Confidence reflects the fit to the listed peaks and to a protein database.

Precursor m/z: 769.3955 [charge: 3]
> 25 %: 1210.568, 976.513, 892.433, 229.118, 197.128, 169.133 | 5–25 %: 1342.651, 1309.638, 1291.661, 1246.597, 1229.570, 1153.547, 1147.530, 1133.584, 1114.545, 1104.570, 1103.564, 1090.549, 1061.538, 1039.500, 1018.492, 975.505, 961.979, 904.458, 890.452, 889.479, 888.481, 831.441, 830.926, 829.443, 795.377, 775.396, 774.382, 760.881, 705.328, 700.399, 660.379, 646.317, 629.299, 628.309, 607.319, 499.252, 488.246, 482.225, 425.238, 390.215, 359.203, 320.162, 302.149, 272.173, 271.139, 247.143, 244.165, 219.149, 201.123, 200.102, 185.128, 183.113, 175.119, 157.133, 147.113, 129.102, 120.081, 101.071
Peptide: LAAQDFLTTVVEQDN[Deamidated]NKTAAR
Chance of being right: 95%
Modified residues: deamidation on N15
Share of listed intensity explained: 27%
Precursor neutral mass: 2305.165 Da
Order not fixed by the main ion series: L1-A2, A3-Q4, T8-V10, Q13-D14, N16-A20
Ion assignments: 101.071 is immonium Q; 120.081 is immonium F; 157.133 is a2; 175.119 is y1; 185.128 is b2; 271.139 is int AAQ; 482.225 is b5-NH3; 499.252 is b5; 628.309 is b6-H2O; 629.299 is b6-NH3; 646.317 is b6; 660.379 is y6; 774.382 is y14^2; 775.396 is y7; 830.926 is y15^2; 904.458 is y16^2; 961.979 is y17^2; 1018.492 is y9; 1061.538 is y19^2; 1147.530 is y10; 1229.570 is y11-NH3; 1246.597 is y11

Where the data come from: For digestion, trypsin was used. The instrument was Orbitrap Exploris 480, and the fragmentation method was HCD.